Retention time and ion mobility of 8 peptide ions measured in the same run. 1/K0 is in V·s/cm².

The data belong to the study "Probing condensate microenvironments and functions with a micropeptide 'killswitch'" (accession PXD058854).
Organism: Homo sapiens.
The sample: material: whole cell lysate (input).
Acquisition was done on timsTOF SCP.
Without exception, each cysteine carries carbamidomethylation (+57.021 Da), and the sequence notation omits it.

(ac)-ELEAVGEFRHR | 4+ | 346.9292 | 15.0 min | 0.648
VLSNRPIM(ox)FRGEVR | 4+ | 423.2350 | 23.1 min | 0.765
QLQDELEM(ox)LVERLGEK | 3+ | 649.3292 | 58.0 min | 0.881
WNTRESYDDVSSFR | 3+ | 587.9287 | 28.9 min | 0.820
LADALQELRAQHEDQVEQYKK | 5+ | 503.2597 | 28.8 min | 0.798
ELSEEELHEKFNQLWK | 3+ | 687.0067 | 36.1 min | 0.901
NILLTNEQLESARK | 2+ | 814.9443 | 29.1 min | 1.092
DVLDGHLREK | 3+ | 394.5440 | 18.1 min | 0.683